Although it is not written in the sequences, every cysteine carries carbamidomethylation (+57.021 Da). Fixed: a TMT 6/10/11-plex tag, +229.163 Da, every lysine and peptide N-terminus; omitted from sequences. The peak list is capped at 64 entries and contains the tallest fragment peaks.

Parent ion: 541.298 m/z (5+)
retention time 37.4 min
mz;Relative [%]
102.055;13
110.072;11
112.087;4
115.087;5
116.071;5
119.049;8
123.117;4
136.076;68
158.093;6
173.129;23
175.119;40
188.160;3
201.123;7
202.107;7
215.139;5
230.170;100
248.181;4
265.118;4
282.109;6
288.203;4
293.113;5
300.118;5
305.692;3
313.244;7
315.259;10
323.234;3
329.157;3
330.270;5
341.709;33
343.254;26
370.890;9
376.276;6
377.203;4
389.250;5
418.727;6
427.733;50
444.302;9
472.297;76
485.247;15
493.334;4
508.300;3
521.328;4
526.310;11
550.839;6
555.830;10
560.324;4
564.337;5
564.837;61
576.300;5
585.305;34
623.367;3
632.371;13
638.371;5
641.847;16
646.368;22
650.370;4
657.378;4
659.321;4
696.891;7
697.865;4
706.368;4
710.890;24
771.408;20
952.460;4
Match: LEPSN(+0.98)KYEISIDGDRHTLR
Probability: 98%
Not ruled out: none found
Formula: C112[13C]8H194N30[15N]2O38; Theoretical neutral mass: 2701.4441 Da; Explained intensity: 87%; Bonds covered: 14 of 18; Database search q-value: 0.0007; Observed mass: 2701.454 Da; Residues the ladder does not order: P3-N5, S10-I11, G13-D14
Ion assignments:
230.17: whole tag
472.30: b2
136.08: Y immonium
564.84: b6^2
427.73: y7^2
175.12: y1
585.31: y10^2
341.71: y5^2
343.25: b1
710.89: b8^2
173.13: int(IS-28)
646.37: b7^2
771.41: b5
641.85: y11^2
485.25: y8^2
102.06: E immonium
526.31: y4
110.07: H immonium
555.83: b6-18^2
315.26: a1
444.30: a2
201.12: int(IS)
282.11: int(PSN(+0.98)-18)
418.73: y7-18^2
158.09: y1-17
300.12: int(PSN(+0.98))
293.11: int(YE)
576.30: y10-18^2
215.14: int(TL)
638.37: b4-18
389.25: y3
521.33: int(KY)
493.33: int(KY-28)
657.38: int(PSN(+0.98)K)
952.46: y8-17
288.20: y2
112.09: R-17 immonium
560.32: int(SN(+0.98)K)
650.37: int(KYE)
265.12: int(YE-28)
706.37: y12^2
329.16: int(GDR)
508.30: y4-18

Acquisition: The sample was sourced from Mus musculus. Recorded for this sample: strain: C57BL/6 background; material: tibialis anterior muscle; health: mixed: healthy and Duchenne muscular dystrophy models; multiplexed genotypes: wild type, mdx, mdx52 (3 mice each); fraction: IEF fraction 71. The protein sample was treated with trypsin for digestion. The instrument was Q Exactive, and the fragmentation method was HCD.